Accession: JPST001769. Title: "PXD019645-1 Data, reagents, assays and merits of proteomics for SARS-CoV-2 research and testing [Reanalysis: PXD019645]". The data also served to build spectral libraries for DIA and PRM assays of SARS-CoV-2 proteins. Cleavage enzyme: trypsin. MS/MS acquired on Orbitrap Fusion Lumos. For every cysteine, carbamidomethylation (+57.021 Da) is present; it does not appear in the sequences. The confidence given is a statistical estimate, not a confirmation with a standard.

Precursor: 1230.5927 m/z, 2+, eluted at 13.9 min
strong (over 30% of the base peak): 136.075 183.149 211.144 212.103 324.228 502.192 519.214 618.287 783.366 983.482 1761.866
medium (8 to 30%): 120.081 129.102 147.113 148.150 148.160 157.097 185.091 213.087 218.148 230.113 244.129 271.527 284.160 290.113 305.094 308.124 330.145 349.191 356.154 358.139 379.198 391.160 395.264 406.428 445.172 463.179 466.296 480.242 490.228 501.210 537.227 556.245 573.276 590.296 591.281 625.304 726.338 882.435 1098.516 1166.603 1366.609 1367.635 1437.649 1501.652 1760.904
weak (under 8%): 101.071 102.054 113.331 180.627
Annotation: 147.113 y1; 218.148 y2; 349.191 y3; 625.304 y5; 726.338 y6; 783.366 y7; 882.435 y8; 983.482 y9; 1098.516 y10; 1501.652 y14; 230.113 b2; 537.227 b5; 129.102 y1-H2O; 212.103 b2-H2O; 213.087 b2-NH3; 463.179 b4-NH3; 519.214 b5-H2O; 618.287 b6-H2O; 101.071 a1; 157.097 GV internal; 183.149 PI-CO internal; 211.144 PI internal; 244.129 SGV internal; 290.113 YSG-H2O internal; 308.124 YSG internal; 324.228 PII internal; 395.264 PIIA internal; 102.054 E immonium; 120.081 F immonium; 136.075 Y immonium
Putative peptide: QTYSGVPIIAANM(ox)DTVGTFEMAK
Certainty: almost certain, 99%
Molecular formula: C107H170N26O36S2; Precursor error: -0.2 ppm; Share of listed intensity explained: 61%; Bond coverage: 12 of 22